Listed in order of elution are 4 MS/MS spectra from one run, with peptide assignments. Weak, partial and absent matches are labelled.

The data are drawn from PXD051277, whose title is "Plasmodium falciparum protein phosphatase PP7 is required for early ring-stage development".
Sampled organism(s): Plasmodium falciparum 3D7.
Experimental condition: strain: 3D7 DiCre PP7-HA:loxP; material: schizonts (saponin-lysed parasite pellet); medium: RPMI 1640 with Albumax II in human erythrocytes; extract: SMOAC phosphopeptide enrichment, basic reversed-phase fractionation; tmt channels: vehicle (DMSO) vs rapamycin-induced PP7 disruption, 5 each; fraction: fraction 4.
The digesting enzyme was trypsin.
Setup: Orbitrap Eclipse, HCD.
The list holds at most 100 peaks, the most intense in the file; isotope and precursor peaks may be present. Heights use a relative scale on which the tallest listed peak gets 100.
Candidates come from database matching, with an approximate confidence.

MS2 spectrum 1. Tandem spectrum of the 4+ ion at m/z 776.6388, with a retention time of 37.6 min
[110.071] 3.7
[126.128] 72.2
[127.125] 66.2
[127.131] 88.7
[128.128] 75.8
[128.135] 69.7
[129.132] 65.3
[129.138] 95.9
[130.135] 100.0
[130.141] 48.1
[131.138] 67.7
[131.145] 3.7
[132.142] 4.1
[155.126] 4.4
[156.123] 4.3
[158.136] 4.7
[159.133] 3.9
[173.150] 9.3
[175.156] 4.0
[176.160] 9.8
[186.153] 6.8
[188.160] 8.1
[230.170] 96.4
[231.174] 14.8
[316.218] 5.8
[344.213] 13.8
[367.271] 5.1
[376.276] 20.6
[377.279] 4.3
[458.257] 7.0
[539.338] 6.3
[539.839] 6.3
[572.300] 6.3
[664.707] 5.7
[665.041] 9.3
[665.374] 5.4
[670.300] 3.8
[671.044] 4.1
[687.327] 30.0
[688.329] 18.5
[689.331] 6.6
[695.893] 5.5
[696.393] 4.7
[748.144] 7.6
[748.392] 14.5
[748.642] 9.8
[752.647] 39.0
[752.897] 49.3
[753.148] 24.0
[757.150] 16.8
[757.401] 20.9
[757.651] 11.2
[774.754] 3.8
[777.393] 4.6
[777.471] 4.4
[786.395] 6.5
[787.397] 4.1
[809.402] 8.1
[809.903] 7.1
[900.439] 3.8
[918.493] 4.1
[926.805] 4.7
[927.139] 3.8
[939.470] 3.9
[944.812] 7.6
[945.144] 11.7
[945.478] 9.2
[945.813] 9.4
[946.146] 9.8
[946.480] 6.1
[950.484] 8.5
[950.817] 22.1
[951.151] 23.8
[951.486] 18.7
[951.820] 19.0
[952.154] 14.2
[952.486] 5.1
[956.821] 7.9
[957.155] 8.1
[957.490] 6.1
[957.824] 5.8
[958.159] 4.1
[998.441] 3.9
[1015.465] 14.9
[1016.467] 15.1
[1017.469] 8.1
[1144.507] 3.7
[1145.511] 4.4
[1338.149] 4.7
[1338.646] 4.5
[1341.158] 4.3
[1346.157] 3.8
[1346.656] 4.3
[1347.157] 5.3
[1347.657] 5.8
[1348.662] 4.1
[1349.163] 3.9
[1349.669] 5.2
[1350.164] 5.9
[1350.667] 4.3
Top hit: [+229.1629]-NNNDVNDEK[+229.1629]DENS[+79.9663]TNEK[+229.1629]K[+229.1629] (90%); or [+229.1629]-NNNDVNDEK[+229.1629]DENST[+79.9663]NEK[+229.1629]K[+229.1629] (5%)
Assigned peaks (first sequence): 376.276: y1 | 367.271: y2 2+ | 539.338: y5 2+ | 344.213: b1 | 458.257: b2 | 572.300: b3 | 687.327: b4 | 786.395: b5 | 900.439: b6 | 1015.465: b7 | 1144.507: b8 | 670.300: b4-NH3 | 998.441: b7-NH3 | 316.218: a1 | 230.170: whole tag | 126.128: reporter ion | 127.125: reporter ion | 127.131: reporter ion | 128.128: reporter ion | 128.135: reporter ion | 129.132: reporter ion | 129.138: reporter ion | 130.135: reporter ion | 130.141: reporter ion | 131.138: reporter ion | 131.145: reporter ion | 132.142: reporter ion 13C | 231.174: whole tag 13C | 377.279: y1 13C | 539.839: y5 2+ 13C | 688.329: b4 13C | 689.331: b4 13C2 | 787.397: b5 13C | 1016.467: b7 13C | 1017.469: b7 13C2 | 1145.511: b8 13C

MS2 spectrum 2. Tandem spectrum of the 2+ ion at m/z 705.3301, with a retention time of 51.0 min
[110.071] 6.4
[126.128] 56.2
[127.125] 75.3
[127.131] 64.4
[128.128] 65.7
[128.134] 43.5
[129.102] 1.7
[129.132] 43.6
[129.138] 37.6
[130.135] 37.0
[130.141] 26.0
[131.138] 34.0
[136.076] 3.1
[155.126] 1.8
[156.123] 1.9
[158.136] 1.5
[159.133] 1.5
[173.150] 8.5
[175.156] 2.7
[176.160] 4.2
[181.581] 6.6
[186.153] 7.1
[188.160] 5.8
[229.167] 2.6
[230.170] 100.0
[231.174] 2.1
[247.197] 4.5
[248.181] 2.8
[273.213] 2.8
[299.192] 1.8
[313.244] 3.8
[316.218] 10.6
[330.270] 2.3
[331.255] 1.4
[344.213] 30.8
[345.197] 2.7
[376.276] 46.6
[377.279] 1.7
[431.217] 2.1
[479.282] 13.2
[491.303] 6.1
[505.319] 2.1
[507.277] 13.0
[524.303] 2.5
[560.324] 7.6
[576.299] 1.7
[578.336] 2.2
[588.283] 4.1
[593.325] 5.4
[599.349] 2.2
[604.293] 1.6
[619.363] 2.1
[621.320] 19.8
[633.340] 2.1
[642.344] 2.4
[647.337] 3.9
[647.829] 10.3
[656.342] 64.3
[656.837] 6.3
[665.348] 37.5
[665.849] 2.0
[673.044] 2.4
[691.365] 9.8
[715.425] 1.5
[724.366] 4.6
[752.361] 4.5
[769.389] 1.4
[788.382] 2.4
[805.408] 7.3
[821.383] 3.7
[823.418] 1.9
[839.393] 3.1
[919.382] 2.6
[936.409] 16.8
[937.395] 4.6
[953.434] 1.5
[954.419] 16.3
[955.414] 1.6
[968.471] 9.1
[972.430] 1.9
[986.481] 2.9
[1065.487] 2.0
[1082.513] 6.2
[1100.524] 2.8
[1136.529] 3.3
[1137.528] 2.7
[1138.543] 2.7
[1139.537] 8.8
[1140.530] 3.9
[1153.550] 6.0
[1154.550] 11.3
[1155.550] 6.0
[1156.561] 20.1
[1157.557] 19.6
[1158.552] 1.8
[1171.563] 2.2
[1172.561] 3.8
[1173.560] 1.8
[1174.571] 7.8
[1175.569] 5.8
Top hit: [+229.1629]-NYNMS[+79.9663]DK[+229.1629] (98%)
Assigned peaks: 376.276: y1 | 491.303: y2 | 344.213: b1 | 507.277: b2 | 621.320: b3 | 752.361: b4 | 560.324: y3-H3PO4 | 691.365: y4-H3PO4 | 805.408: y5-H3PO4 | 968.471: y6-H3PO4 | 604.293: b3-NH3 | 821.383: b5-H3PO4 | 936.409: b6-H3PO4 | 316.218: a1 | 479.282: a2 | 593.325: a3 | 724.366: a4 | 656.342: p-H3PO4 2+ | 136.076: imm Y | 230.170: whole tag | 126.128: reporter ion | 127.125: reporter ion | 127.131: reporter ion | 128.128: reporter ion | 128.134: reporter ion | 129.132: reporter ion | 129.138: reporter ion | 130.135: reporter ion | 130.141: reporter ion | 131.138: reporter ion | 231.174: whole tag 13C | 377.279: y1 13C

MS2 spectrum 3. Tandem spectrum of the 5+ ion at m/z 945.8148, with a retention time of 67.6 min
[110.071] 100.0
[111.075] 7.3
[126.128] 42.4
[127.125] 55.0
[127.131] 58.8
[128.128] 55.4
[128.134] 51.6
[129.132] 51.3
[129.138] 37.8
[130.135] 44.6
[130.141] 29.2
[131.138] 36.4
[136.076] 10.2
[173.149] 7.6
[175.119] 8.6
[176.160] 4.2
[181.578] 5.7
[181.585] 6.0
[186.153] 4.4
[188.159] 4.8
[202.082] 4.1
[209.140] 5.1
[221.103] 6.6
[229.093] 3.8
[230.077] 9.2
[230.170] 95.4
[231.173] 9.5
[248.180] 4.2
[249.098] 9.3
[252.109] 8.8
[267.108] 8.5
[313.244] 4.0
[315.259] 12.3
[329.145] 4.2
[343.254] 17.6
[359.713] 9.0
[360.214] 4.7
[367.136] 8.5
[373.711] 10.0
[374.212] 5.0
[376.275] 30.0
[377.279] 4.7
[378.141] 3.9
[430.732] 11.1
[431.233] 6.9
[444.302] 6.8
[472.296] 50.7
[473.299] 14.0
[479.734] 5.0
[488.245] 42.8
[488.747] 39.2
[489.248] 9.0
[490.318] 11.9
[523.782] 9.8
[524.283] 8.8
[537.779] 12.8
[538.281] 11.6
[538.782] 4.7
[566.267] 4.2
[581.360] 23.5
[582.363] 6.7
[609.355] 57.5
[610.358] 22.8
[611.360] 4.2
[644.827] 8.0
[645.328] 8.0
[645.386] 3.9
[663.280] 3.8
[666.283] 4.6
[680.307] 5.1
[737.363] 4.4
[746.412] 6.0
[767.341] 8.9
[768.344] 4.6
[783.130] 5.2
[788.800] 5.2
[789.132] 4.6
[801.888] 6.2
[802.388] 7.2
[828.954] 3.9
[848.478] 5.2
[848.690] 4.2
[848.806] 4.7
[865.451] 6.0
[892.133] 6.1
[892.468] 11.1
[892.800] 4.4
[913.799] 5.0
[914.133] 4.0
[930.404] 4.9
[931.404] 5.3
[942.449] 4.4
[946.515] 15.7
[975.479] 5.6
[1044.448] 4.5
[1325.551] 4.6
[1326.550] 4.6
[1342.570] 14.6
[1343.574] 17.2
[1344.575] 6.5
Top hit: [+229.1629]-IEHHNDVVDQGEHVQHEETS[+79.9663]DK[+229.1629]NS[+79.9663]PSNNYSNYNNR (60%); or [+229.1629]-IEHHNDVVDQGEHVQHEET[+79.9663]SDK[+229.1629]NS[+79.9663]PSNNYSNYNNR (30%); or [+229.1629]-IEHHNDVVDQGEHVQHEET[+79.9663]S[+79.9663]DK[+229.1629]NSPSNNYSNYNNR (5%)
Assigned peaks (first sequence): 175.119: y1 | 566.267: y4 | 680.307: y5 | 767.341: y6 | 930.404: y7 | 1044.448: y8 | 1342.570: y11 | 343.254: b1 | 472.296: b2 | 609.355: b3 | 746.412: b4 | 373.711: b4 2+ | 430.732: b5 2+ | 975.479: b6 | 488.245: b6 2+ | 537.779: b7 2+ | 644.827: b9 2+ | 737.363: b11 2+ | 801.888: b12 2+ | 663.280: y5-NH3 | 1325.551: y11-NH3 | 479.734: b6-NH3 2+ | 315.259: a1 | 444.302: a2 | 581.360: a3 | 202.082: int SN | 229.093: int NN | 230.077: int ND | 249.098: int EH-H2O | 252.109: int HN | 267.108: int EH | 329.145: int NDV | 367.136: int HND | 110.071: imm H | 136.076: imm Y | 230.170: whole tag | 126.128: reporter ion | 127.125: reporter ion | 127.131: reporter ion | 128.128: reporter ion | 128.134: reporter ion | 129.132: reporter ion | 129.138: reporter ion | 130.135: reporter ion | 130.141: reporter ion | 131.138: reporter ion | 111.075: imm H 13C | 231.173: whole tag 13C | 374.212: b4 2+ 13C | 431.233: b5 2+ 13C | 473.299: b2 13C | 488.747: b6 2+ 13C | 489.248: b6 2+ 13C2 | 538.281: b7 2+ 13C | 538.782: b7 2+ 13C2 | 582.363: a3 13C | 610.358: b3 13C | 611.360: b3 13C2 | 645.328: b9 2+ 13C | 768.344: y6 13C | 802.388: b12 2+ 13C | 931.404: y7 13C | 1326.550: y11-NH3 13C | 1343.574: y11 13C | 1344.575: y11 13C2

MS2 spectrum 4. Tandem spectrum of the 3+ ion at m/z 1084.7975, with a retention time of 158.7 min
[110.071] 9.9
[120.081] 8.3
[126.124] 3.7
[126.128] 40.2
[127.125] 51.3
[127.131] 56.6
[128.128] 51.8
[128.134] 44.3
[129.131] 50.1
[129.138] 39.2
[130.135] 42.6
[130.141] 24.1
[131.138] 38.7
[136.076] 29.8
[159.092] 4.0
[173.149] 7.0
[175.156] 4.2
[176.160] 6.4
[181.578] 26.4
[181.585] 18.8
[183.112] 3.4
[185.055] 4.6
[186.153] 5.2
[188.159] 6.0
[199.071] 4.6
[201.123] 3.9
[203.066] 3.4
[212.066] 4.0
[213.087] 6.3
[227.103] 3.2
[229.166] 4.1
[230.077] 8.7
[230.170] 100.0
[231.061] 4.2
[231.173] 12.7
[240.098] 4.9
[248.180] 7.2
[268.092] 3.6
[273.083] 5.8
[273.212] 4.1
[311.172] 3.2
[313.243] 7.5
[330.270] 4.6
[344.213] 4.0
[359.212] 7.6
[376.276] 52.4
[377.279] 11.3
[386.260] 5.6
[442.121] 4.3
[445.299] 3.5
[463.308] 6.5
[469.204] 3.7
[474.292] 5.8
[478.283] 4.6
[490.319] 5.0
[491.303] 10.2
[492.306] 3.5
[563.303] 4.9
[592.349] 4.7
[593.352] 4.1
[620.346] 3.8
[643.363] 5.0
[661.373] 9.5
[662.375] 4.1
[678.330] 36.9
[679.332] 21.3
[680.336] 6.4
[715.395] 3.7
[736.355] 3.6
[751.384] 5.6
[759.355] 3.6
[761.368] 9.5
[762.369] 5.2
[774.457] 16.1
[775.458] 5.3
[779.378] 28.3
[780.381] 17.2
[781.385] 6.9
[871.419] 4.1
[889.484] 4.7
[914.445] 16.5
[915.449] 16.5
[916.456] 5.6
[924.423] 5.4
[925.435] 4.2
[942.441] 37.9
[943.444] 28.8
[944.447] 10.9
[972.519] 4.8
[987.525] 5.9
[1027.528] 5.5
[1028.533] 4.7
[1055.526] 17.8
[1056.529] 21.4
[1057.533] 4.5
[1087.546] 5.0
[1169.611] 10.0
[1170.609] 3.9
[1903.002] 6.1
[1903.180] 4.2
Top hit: [+229.1629]-EGFDTYILIDDDNDNDT[+79.9663]DIS[+79.9663]TDK[+229.1629] (98%)
Assigned peaks: 376.276: y1 | 491.303: y2 | 592.349: y3 | 759.355: y4 | 359.212: b1 | 563.303: b3 | 678.330: b4 | 779.378: b5 | 942.441: b6 | 1055.526: b7 | 661.373: y4-H3PO4 | 774.457: y5-H3PO4 | 889.484: y6-H3PO4 | 761.368: b5-H2O | 924.423: b6-H2O | 751.384: a5 | 914.445: a6 | 1027.528: a7 | 120.081: imm F | 136.076: imm Y | 230.170: whole tag | 126.124: reporter ion | 126.128: reporter ion | 127.125: reporter ion | 127.131: reporter ion | 128.128: reporter ion | 128.134: reporter ion | 129.131: reporter ion | 129.138: reporter ion | 130.135: reporter ion | 130.141: reporter ion | 131.138: reporter ion | 231.173: whole tag 13C | 377.279: y1 13C | 492.306: y2 13C | 662.375: y4-H3PO4 13C | 679.332: b4 13C | 680.336: b4 13C2 | 762.369: b5-H2O 13C | 775.458: y5-H3PO4 13C | 780.381: b5 13C | 781.385: b5 13C2 | 915.449: a6 13C | 916.456: a6 13C2 | 925.435: b6-H2O 13C | 943.444: b6 13C | 944.447: b6 13C2 | 1028.533: a7 13C | 1056.529: b7 13C | 1057.533: b7 13C2